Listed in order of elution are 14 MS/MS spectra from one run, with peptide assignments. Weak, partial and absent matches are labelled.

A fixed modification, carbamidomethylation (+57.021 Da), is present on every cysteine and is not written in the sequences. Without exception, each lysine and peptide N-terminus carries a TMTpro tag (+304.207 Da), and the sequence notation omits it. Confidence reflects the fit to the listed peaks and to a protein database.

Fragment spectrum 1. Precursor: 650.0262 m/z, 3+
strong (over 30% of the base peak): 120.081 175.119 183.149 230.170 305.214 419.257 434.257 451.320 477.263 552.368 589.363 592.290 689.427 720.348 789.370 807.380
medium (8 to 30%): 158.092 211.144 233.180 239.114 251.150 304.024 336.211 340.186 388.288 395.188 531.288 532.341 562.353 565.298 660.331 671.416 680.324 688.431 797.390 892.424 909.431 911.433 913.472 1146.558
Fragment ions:
  451.32 y1 +K
  552.37 y2 +T
  689.43 y3 +H
  477.26 b2 +GD
  592.29 b3 +N(deam)
  720.35 b4 +Q
  807.38 b5 +S
  1146.56 b8 +PIE
  671.42 y3-H2O
  336.21 y3-H2O 2+
  789.37 b5-H2O
  340.19 internal PIE
  305.21 tag ion
Likeliest peptide: GDN(deam)QSPIELHTK
Probability: 0.99
Error: +0.5 ppm
Species: Rattus norvegicus

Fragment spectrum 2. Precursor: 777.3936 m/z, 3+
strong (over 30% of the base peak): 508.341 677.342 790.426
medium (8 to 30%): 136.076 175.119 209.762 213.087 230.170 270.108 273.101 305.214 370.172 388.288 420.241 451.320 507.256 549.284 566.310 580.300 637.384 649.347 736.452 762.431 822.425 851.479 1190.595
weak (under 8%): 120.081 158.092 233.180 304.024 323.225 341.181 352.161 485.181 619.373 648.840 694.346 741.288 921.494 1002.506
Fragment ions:
  451.32 y1 +K
  508.34 y2 +G
  637.38 y3 +E
  736.45 y4 +V
  851.48 y5 +D
  420.24 b1 +D
  549.28 b2 +E
  677.34 b3 +Q
  790.43 b4 +I
  1002.51 b6 +PD
  619.37 y3-H2O
  649.35 a3
  762.43 a4
  213.09 internal PD
  270.11 internal PDG
  305.21 tag ion
Likeliest peptide: DEQIPDGM(ox)CIDVEGK
Probability: 0.90
Error: +7.0 ppm
Species: Rattus norvegicus

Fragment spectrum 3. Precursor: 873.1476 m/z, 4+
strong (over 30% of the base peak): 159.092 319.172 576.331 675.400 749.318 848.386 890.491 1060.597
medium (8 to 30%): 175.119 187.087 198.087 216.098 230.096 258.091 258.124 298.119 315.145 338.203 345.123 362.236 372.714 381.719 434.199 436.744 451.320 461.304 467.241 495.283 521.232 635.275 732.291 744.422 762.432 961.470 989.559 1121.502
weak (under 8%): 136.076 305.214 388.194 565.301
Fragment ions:
  175.12 y1 +R
  319.17 y3 +GS
  434.20 y4 +N(deam)
  521.23 y5 +S
  635.28 y6 +N
  749.32 y7 +N
  848.39 y8 +V
  961.47 y9 +I
  1121.50 y10 +C
  362.24 b1 +G
  461.30 b2 +V
  576.33 b3 +D
  675.40 b4 +V
  762.43 b5 +S
  890.49 b6 +Q
  989.56 b7 +V
  1060.60 b8 +A
  732.29 y7-NH3
  744.42 b5-H2O
  198.09 internal SQ-H2O
  216.10 internal SQ
  230.10 internal PC-CO
  258.09 internal PC
  258.12 internal AW
  315.15 internal WQ
  345.12 internal PCS
  159.09 imm. W
  305.21 tag ion
Likeliest peptide: GVDVSQVAWQSQGDTPCSCCIVNNSN(deam)GSR selected as M+2
Probability: 0.90
Species: Rattus norvegicus

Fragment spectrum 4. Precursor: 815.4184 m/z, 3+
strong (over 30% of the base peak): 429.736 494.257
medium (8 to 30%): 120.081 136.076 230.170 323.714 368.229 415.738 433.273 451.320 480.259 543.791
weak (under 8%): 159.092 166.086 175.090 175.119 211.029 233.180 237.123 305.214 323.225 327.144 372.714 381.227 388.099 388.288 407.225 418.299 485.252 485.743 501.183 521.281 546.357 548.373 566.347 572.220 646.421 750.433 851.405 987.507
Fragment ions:
  175.12 y1 +R
  987.51 b6
  120.08 imm. F
  136.08 imm. Y
  159.09 imm. W
  305.21 tag ion
Likeliest peptide: TVM(ox)YTAVGSEWRTFGYPR selected as M+3
Probability: 0.60
Runners-up: none of these (0.40)

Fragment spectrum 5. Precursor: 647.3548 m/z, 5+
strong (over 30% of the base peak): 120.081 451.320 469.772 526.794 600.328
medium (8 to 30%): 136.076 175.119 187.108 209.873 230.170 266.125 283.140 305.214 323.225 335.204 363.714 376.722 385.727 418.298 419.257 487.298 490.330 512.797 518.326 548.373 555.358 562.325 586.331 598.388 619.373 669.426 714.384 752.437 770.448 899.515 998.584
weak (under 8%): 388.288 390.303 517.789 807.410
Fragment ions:
  451.32 y1 +K
  598.39 y2 +F
  669.43 y3 +A
  899.52 y5 +TE
  998.58 y6 +V
  418.30 b1 +L
  555.36 b2 +H
  335.20 b4 2+ +GG
  770.45 b5 +T
  385.73 b5 2+
  469.77 b7 2+ +PA
  526.79 b8 2+ +N
  600.33 b9 2+ +F
  714.38 b11 2+ +LD
  752.44 b5-H2O
  376.72 b5-H2O 2+
  517.79 b8-H2O 2+
  390.30 a1
  266.13 internal HQ
  283.14 internal PAN
  120.08 imm. F
  305.21 tag ion
Likeliest peptide: LHGGTPANFLDVGGGATVHQVTEAFK selected as M+1
Probability: 0.99
Species: Rattus norvegicus

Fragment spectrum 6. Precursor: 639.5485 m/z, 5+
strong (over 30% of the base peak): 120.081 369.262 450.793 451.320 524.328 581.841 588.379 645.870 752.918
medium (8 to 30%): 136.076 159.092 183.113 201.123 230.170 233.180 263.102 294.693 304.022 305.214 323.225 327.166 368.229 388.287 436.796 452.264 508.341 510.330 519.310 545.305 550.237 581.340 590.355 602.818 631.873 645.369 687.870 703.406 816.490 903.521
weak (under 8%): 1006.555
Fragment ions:
  451.32 y1 +K
  588.38 y2 +H
  294.69 y2 2+
  703.41 y3 +D
  816.49 y4 +L
  903.52 y5 +S
  452.26 y5 2+
  545.31 y6 2+ +W
  602.82 y7 2+ +D
  687.87 y9 2+ +GL
  369.26 b1 2+ +K
  450.79 b2 2+ +Y
  524.33 b3 2+ +F
  581.84 b4 2+ +D
  645.87 b5 2+ +Q
  752.92 b7 2+ +VD
  183.11 internal IS-H2O
  201.12 internal IS
  263.10 internal FD
  120.08 imm. F
  136.08 imm. Y
  159.09 imm. W
  305.21 tag ion
Likeliest peptide: KYFDQVDISNGLDWSLDHK selected as M+1
Probability: 0.80
Runners-up: KYFDQVDISN(deam)GLDWSLDHK (0.20)
Species: Rattus norvegicus

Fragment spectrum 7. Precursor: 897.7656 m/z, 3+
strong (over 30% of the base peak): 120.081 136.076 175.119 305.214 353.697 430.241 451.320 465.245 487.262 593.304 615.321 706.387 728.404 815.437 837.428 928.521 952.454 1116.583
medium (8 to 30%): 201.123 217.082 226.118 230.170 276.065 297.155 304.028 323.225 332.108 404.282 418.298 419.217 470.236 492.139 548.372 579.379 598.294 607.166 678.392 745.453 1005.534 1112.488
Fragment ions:
  175.12 y1 +R
  430.24 y4 +PAS
  487.26 y5 +G
  615.32 y6 +Q
  728.40 y7 +I
  815.44 y8 +S
  928.52 y9 +L
  465.25 b1 +C
  593.30 b2 +Q
  706.39 b3 +L
  837.43 b4 +M
  952.45 b5 +D
  1112.49 b6 +C
  470.24 y5-NH3
  598.29 y6-NH3
  678.39 a3
  201.12 internal LS
  217.08 internal SE
  226.12 internal GPA
  276.07 internal DC
  332.11 internal SED
  492.14 internal DCSE
  305.21 tag ion
Likeliest peptide: CQLMDCSEDLGM(ox)LSIQGPASR selected as M+3
Probability: 0.90
Species: Rattus norvegicus

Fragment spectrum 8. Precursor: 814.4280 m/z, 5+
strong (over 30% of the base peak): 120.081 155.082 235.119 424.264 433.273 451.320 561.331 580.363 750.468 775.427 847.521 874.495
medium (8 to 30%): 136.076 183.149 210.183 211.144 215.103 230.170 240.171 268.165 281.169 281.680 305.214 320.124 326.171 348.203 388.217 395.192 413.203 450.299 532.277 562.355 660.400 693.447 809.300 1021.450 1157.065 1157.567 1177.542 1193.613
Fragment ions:
  451.32 y1 +K
  580.36 y2 +E
  693.45 y3 +I
  750.47 y4 +G
  847.52 y5 +P
  424.26 y5 2+
  433.27 b1 +Q
  561.33 b2 +Q
  660.40 b3 +V
  775.43 b4 +D
  874.50 b5 +V
  1193.61 b8 +FDG
  1157.07 b18 2+
  562.36 y2-H2O
  281.68 y2-H2O 2+
  155.08 internal PG
  183.15 internal LP-CO
  211.14 internal LP
  215.10 internal VD
  235.12 internal PH
  268.17 internal PGI
  320.12 internal FDG
  326.17 internal PLD
  348.20 internal PHL
  413.20 internal PLDS
  120.08 imm. F
  305.21 tag ion
  1157.57 b18 2+ isotope
Likeliest peptide: QQVDVFDGVLVCTGHHTDPHLPLDSFPGIEK selected as M+2
Probability: 0.90
Species: Rattus norvegicus

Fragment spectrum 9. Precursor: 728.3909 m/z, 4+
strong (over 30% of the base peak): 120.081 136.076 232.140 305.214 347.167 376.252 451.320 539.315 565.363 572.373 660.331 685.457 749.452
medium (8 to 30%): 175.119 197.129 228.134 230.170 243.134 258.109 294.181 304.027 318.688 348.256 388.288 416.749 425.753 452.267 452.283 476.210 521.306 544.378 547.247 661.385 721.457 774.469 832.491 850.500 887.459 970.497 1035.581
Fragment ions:
  451.32 y1 +K
  565.36 y2 +N
  376.25 b1 +A
  572.37 b3 +PV
  685.46 b4 +I
  832.49 b5 +M(ox)
  348.26 a1
  544.38 a3
  197.13 internal PV
  228.13 internal VQ
  243.13 internal LE
  258.11 internal QE
  120.08 imm. F
  136.08 imm. Y
  305.21 tag ion
Likeliest peptide: APVIM(ox)GSTEDVQEFLEIYNK selected as M+3
Probability: 0.90
Species: Rattus norvegicus

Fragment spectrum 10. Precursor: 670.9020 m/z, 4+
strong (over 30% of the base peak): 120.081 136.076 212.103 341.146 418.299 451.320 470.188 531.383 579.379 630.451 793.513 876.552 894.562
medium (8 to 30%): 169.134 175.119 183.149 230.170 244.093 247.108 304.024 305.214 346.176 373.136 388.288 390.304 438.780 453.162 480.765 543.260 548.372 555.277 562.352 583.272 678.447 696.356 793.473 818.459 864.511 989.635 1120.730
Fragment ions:
  451.32 y1 +K
  579.38 y2 +Q
  678.45 y3 +V
  793.47 y4 +D
  864.51 y5 +A
  418.30 b1 +L
  531.38 b2 +I
  630.45 b3 +V
  793.51 b4 +Y
  894.56 b5 +T
  1120.73 b7 +IL
  562.35 y2-NH3
  876.55 b5-H2O
  989.64 b6-H2O
  390.30 a1
  212.10 internal PN
  244.09 internal NE
  341.15 internal PNE
  373.14 internal NEE
  470.19 internal PNEE
  583.27 internal PNEEL
  696.36 internal PNEELI
  136.08 imm. Y
  305.21 tag ion
Likeliest peptide: LIVYTILPNEELIADVQK selected as M+1
Probability: 0.99

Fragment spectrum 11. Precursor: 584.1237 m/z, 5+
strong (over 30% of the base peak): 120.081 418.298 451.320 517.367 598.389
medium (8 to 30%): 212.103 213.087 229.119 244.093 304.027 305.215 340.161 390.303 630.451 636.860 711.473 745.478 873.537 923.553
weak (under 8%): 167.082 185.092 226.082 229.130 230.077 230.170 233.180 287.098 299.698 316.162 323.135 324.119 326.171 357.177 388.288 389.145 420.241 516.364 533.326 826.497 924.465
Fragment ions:
  451.32 y1 +K
  598.39 y2 +F
  299.70 y2 2+
  711.47 y3 +L
  826.50 y4 +D
  923.55 y5 +P
  418.30 b1 +L
  517.37 b2 +V
  630.45 b3 +I
  745.48 b4 +D
  873.54 b5 +Q
  390.30 a1
  167.08 internal SP-H2O
  185.09 internal SP
  212.10 internal PN
  213.09 internal PD
  229.12 internal ID
  230.08 internal DN
  244.09 internal DQ
  287.10 internal DNG
  326.17 internal PDL
  340.16 internal PNQ
  357.18 internal IDQ
  120.08 imm. F
  305.22 tag ion
Likeliest peptide: LVIDQIDNGFFSPNQPDLFK selected as M+1
Probability: 0.98
Species: Rattus norvegicus

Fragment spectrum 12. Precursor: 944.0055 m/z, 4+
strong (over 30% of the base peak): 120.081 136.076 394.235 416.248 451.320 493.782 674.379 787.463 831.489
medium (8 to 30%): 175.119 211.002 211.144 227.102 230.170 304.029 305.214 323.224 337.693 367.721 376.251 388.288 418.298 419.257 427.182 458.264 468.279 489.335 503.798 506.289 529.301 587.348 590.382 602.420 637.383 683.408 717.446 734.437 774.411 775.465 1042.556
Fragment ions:
  451.32 y1 +K
  506.29 b2 +SN
  674.38 b4 +PA
  787.46 b5 +I
  120.08 imm. F
  305.21 tag ion
Likeliest peptide: SNPAIQAAIDLTAGAAGGTACVLTGQPFDTM(ox)K selected as M+1
Probability: 0.55
Runners-up: none of these (0.45)

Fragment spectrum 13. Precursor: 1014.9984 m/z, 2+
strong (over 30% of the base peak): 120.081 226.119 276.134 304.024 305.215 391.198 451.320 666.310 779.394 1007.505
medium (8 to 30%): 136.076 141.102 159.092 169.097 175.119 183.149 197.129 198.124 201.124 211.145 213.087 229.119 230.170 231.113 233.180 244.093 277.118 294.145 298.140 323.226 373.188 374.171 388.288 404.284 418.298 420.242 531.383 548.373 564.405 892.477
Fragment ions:
  294.15 y2 +QF
  391.20 y3 +P
  420.24 b1 +D
  666.31 b3 +MD
  779.39 b4 +L
  892.48 b5 +I
  1007.51 b6 +D
  276.13 y2-H2O
  277.12 y2-NH3
  373.19 y3-H2O
  374.17 y3-NH3
  120.08 imm. F
  305.22 tag ion
Likeliest peptide: DMDLIDVNEAFAPQF
Probability: 0.99
Error: -0.6 ppm
Species: Rattus norvegicus

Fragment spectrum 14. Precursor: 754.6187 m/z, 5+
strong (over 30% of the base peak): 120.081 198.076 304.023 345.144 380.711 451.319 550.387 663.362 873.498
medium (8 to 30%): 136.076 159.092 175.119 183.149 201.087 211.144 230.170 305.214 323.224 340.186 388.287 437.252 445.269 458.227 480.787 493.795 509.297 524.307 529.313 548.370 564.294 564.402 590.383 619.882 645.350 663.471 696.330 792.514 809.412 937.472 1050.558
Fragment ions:
  451.32 y1 +K
  550.39 y2 +V
  663.47 y3 +I
  792.51 y4 +E
  564.29 b3 +DGS
  663.36 b4 +V
  873.50 b6 +PL
  645.35 b4-H2O
  340.19 internal PLE
  524.31 internal PLLAE
  120.08 imm. F
  305.21 tag ion
Likeliest peptide: DGSVPLLAEIFAGGCAGGSQVIFTNPLEIVK selected as M+1
Probability: 0.60
Runners-up: none of these (0.40)

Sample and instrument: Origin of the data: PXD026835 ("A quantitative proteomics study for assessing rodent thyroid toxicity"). The sample derives from Rattus norvegicus. Recorded for this sample: strain: Wistar (RjHan:WI), male; material: liver; fraction: 2. Enzyme: trypsin. Mass spectrometer: Q Exactive HF. Fragmentation method: HCD.